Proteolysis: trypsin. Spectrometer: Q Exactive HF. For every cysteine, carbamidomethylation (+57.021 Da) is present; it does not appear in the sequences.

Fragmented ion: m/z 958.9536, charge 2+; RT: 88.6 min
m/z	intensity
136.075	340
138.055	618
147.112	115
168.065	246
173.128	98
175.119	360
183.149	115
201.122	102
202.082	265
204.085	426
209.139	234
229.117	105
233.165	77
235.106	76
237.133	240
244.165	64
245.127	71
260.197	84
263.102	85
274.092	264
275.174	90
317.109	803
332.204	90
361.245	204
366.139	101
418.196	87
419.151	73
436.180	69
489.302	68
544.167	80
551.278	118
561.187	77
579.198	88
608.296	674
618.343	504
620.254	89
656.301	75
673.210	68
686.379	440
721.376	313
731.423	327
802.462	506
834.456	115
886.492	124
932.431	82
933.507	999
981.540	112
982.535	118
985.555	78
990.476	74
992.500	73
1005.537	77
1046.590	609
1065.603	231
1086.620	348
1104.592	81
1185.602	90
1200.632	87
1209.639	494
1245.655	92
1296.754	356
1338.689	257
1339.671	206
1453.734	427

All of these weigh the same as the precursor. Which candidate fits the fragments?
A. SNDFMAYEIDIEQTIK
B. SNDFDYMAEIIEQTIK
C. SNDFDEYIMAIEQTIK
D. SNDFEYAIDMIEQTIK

Option C: SNDFDEYIMAIEQTIK.

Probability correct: 99%
Ion assignments:
m/z 136.08: imm. Y
m/z 147.11: y1
m/z 202.08: b2
m/z 235.11: int. DF-CO
m/z 260.20: y2
m/z 263.10: int. DF
m/z 317.11: b3
m/z 361.25: y3
m/z 489.30: y4
m/z 561.19: b5-H2O
m/z 579.20: b5
m/z 618.34: y5
m/z 731.42: y6
m/z 802.46: y7
m/z 933.51: y8
m/z 1046.59: y9
m/z 1209.64: y10
m/z 1338.69: y11
m/z 1453.73: y12